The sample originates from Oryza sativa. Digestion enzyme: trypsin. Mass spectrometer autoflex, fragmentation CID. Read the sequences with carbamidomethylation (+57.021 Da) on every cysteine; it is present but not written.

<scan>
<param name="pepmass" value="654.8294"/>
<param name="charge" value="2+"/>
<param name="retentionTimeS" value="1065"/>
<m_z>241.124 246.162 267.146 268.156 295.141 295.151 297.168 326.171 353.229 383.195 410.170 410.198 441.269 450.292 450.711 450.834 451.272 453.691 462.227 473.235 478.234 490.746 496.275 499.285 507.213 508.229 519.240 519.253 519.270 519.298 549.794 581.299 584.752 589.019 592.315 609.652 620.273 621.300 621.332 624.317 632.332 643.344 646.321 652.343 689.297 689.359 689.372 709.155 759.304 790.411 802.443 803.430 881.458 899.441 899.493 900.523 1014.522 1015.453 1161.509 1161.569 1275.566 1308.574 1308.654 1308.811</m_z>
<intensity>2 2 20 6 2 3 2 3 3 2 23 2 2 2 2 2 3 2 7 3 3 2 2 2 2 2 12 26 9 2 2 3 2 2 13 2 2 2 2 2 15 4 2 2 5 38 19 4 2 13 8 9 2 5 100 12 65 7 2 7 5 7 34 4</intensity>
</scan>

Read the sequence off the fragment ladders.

The precursor appears at m/z 654.8294 with charge 2+; its neutral mass is 1307.644 Da.

y fragments, read from the C-terminus, starting with one water and one proton (19.018):
y ion 462.227: +443.209 = a gap, not read here
y ion 519.253: +57.026 = G
y ion 632.332: +113.079 = L/I
y ion 689.359: +57.027 = G
y ion 802.443: +113.084 = L/I
y ion 899.493: +97.050 = P
y ion 1014.522: +115.029 = D
Between the last y ion and the whole peptide (MH+): 294.13 = maybe F + F

b ions: N-terminus first, starting mass one proton (1.007):
b2 295.141: +294.134 = maybe F + F
b3 410.170: +115.029 = D
b ion 790.411: +380.241 = a gap, not read here

So far the sequence reads [gap 294.134]DPLGLG[gap 443.209], with masses in place of the unread parts. L is written for L/I.

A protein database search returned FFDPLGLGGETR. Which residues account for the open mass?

FF accounts for the 294.134 gap (calc. 294.137).
GETR accounts for the 443.209 gap (calc. 443.213).
The whole peptide comes to 1307.651 Da, against 1307.644 measured.

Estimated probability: 99%
Fragment annotation: y9 at 899.493, y10 at 1014.522, y7 at 689.359, prec at 1308.654, y5 at 519.253, b3 at 410.170, a2 at 267.146, y6 at 632.332, b7 at 790.411, y8 at 802.443, y11 at 1161.569, y4 at 462.227, y11++ at 581.299, internal-DPL at 326.171, internal-FDPL at 473.235, prec-NH3++ at 646.321, b2 at 295.141